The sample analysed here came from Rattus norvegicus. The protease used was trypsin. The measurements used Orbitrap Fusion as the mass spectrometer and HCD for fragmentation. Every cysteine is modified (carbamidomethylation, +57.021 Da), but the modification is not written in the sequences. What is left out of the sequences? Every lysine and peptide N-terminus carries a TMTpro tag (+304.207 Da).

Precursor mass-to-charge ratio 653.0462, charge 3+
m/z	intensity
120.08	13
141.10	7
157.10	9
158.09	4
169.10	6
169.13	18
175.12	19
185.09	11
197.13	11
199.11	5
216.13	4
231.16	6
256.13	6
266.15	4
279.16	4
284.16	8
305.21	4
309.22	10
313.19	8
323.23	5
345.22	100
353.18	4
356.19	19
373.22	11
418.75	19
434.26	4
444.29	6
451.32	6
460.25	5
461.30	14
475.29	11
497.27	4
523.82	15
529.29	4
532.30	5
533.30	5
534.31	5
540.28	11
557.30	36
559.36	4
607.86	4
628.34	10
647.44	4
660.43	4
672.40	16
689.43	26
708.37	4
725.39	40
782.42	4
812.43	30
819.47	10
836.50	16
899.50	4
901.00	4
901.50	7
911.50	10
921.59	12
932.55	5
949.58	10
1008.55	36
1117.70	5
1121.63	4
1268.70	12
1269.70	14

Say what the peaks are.
  175.12 y1 +R
  373.22 y3 +PT
  460.25 y4 +S
  557.30 y5 +P
  279.16 y5++
  628.34 y6 +A
  725.39 y7 +P
  812.43 y8 +S
  911.50 y9 +V
  1008.55 y10 +P
  1121.63 y11 +I
  1268.70 y12 +F
  231.16 b1++ +R
  689.43 b3 +ID
  345.22 b3++
  836.50 b4 +F
  418.75 b4++
  949.58 b5 +I
  475.29 b5++
  523.82 b6++ +P
  158.09 y1-NH3
  356.19 y3-NH3
  540.28 y5-NH3
  708.37 y7-NH3
  672.40 b3-NH3
  819.47 b4-NH3
  932.55 b5-NH3
  607.86 b8-H2O++
  921.59 a5
  141.10 PA-CO internal
  157.10 SP-CO internal
  169.10 PA internal
  169.13 PV-CO internal
  185.09 SP internal
  197.13 PV internal
  199.11 PT internal
  256.13 SPA internal
  266.15 PAP internal
  284.16 PVS internal
  353.18 SPAP internal
  120.08 imm(F)
  305.21 intact tag
  1269.70 y12 isotope

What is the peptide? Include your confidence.
RIDFIPVSPAPSPTR
Probability: 0.99
Competing matches: none found

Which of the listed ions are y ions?
y1, y3, y4, y5, y6, y7, y8, y9, y10, y11 and y12.

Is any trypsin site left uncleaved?
Cleavage did not occur after R1; the total is 1.